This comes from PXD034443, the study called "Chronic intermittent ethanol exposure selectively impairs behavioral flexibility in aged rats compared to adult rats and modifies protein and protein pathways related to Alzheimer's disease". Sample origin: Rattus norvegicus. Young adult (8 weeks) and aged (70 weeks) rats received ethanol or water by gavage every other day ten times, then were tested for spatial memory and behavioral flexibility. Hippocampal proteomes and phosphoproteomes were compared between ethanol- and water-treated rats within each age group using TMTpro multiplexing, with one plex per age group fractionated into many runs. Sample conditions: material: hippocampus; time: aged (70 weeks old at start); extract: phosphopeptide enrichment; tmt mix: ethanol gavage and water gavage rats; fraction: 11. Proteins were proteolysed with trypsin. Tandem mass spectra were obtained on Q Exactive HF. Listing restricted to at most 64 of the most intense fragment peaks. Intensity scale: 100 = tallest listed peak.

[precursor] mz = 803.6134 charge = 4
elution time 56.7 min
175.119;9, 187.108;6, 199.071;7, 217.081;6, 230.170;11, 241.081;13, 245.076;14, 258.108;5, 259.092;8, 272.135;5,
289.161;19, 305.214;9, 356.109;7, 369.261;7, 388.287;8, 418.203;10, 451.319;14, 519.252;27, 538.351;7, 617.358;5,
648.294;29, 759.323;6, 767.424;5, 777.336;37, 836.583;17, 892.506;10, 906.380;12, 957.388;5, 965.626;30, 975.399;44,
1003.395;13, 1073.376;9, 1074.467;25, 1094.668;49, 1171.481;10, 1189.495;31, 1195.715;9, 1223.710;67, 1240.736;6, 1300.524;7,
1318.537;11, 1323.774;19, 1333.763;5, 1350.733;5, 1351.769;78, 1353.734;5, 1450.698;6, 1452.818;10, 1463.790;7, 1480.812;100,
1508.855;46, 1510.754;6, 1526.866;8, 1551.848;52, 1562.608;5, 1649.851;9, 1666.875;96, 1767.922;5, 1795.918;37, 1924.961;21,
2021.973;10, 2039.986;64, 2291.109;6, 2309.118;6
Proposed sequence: (tmtpro)-K(tmtpro)VEEEQEADEEDVS(ph)EEETENR
Reliability: 0.99
Competing matches: none close
Modified residues: a TMTpro tag on the N-terminus, a TMTpro tag on K1 and phosphorylation on S14 | Elemental formula: C115[13C]14H206N29[15N]4O59P | Precursor mass error: +0.7 ppm | Backbone bonds with an ion: 20 of 20 | Observed mass: 3210.424 Da | Order taken from the database: none
Assigned peaks: {"175.119": "y1", "289.161": "y2", "418.203": "y3", "519.252": "y4", "648.294": "y5", "777.336": "y6", "906.380": "y7", "1073.376": "y8", "369.261": "b1++", "836.583": "b2", "965.626": "b3", "1094.668": "b4", "1223.710": "b5", "1351.769": "b6", "1480.812": "b7", "1551.848": "b8", "1666.875": "b9", "1795.918": "b10", "1924.961": "b11", "2039.986": "b12", "272.135": "y2-NH3", "759.323": "y6-H2O", "975.399": "y8-H3PO4", "1074.467": "y9-H3PO4", "1189.495": "y10-H3PO4", "1318.537": "y11-H3PO4", "1562.608": "y13-H3PO4", "1333.763": "b6-H2O", "1463.790": "b7-NH3", "767.424": "b8-H2O++", "1649.851": "b9-NH3", "2021.973": "b12-H2O", "1195.715": "a5", "1323.774": "a6", "1452.818": "a7", "1767.922": "a10", "217.081": "int DE-CO", "241.081": "int EE-H2O", "245.076": "int DE", "258.108": "int EQ", "259.092": "int EE", "305.214": "whole tag"}